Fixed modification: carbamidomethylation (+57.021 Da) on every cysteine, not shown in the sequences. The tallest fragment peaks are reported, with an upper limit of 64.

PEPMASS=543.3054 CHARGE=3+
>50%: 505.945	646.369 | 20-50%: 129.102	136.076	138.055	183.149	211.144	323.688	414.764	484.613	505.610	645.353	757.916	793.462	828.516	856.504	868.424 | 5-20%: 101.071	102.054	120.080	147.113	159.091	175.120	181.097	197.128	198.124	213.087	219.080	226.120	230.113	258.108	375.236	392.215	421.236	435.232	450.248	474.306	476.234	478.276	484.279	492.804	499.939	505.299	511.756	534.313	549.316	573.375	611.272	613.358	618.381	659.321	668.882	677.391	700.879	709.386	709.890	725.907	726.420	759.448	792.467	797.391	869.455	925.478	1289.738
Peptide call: LPQTGM(+15.99)KPLPVFQR 99%
Mods: oxidation on M6; Molecular formula: C74H122N20O19S; Calculated monoisotopic mass: 1626.8916 Da; Precursor error: +1.7 ppm; Matched intensity: 49%; Cleavages seen: 10 of 13; Source protein: Nesprin-2 (SYNE2, Q8WXH0); Measured neutral mass: 1626.894 Da; Residues whose order the peaks leave open: T4-M6, F12-Q13
Peak annotations:
- Q immonium, 101.071
- F immonium, 120.080
- y_1, 175.120
- a_2, 183.149
- b_2, 211.144
- y_5^2, 323.688
- b_8^2, 435.232
- y_3, 450.248
- y_8^2, 492.804
- y_13^3, 505.610
- y_13^3 iso1, 505.945
- y_4, 549.316
- y_11-CH4SO^2, 613.358
- y_11^2, 645.353
- y_5, 646.369
- int. PQTGM(+15.99)K, 659.321
- y_12-CH4SO^2, 677.391
- y_12-NH3^2, 700.879
- y_12^2, 709.386
- y_12^2 iso1, 709.890
- y_13^2, 757.916
- y_6, 759.448
- y_7, 856.504
- b_8, 869.455

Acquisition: The sample was obtained from Homo sapiens. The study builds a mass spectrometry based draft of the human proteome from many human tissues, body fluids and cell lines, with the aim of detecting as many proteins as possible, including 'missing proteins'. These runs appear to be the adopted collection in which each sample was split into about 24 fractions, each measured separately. Peptides were produced with trypsin as the protease. Ions fragmented via HCD.